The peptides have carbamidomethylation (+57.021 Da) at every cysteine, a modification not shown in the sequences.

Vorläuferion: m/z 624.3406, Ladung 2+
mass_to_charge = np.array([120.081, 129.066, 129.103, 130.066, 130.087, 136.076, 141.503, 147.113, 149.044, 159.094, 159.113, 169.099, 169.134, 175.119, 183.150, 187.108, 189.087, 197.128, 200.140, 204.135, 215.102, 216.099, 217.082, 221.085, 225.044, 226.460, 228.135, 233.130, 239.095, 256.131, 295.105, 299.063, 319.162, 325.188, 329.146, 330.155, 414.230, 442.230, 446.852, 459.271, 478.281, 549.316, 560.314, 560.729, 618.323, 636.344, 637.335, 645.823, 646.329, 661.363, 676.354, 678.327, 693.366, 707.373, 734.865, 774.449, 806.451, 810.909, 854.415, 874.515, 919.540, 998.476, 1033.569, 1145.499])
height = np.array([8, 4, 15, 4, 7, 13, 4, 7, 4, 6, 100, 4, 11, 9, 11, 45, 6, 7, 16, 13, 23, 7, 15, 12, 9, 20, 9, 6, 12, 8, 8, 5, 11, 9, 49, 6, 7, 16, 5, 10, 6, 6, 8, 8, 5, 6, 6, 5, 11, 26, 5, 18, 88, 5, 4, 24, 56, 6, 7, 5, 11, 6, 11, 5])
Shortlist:
1) DVNLIGSAGFVR (prob. 99%)
PTMs: none | Formula: C55H90N16O17 | Error: -0.3 ppm | Matched intensity: 39% | Backbone bonds with an ion: 8 of 11 | Order taken from the database: D1-V2, G9-V11
Fragment assignments: 120.08 -> Imm-F; 175.12 -> y1; 187.11 -> a2; 215.10 -> b2; 216.10 -> int(GSA); 329.15 -> b3; 442.23 -> b4; 478.28 -> y4; 549.32 -> y5; 636.34 -> y6; 676.35 -> y7-NH3; 693.37 -> y7; 806.45 -> y8; 919.54 -> y9; 1033.57 -> y10

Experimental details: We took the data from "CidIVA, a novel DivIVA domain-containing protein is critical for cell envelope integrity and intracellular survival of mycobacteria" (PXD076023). Cleavage enzyme: trypsin. Peptides were fragmented with HCD and the spectra were recorded on orbitrap.